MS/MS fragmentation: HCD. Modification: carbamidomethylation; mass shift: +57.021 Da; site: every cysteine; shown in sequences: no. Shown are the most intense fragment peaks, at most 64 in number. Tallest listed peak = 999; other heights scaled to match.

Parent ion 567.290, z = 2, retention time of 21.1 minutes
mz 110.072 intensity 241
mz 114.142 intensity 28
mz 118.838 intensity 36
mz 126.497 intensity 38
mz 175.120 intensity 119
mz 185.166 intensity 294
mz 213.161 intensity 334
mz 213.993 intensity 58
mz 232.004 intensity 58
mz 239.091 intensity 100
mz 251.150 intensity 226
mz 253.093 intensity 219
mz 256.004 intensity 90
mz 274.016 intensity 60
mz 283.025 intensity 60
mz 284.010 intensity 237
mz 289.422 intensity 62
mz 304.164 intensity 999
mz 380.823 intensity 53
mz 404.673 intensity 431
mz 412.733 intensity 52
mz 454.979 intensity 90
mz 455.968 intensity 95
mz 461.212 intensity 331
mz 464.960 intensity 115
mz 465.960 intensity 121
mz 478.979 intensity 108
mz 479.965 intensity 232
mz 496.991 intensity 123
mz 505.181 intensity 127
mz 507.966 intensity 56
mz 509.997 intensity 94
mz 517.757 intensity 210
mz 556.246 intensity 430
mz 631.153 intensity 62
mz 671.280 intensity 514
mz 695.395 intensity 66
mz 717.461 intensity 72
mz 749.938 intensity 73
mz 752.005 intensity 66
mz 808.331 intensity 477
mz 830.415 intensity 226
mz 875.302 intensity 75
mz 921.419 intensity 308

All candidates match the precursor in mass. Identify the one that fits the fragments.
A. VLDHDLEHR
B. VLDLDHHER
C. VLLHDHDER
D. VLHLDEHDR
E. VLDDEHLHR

Best fit: C
Matched b and y ion counts: 5 for A, 7 for B, 11 for C, 7 for D and 5 for E.

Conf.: 0.99
Peak labels:
304.164	y2
671.280	y5
808.331	y6
404.673	y6²⁺
556.246	y4
213.161	b2
461.212	y7²⁺
921.419	y7
185.166	a2
110.072	H immonium
830.415	b7
251.150	int. LH
253.093	int. HD
517.757	y8²⁺
505.181	int. HDHD
175.120	y1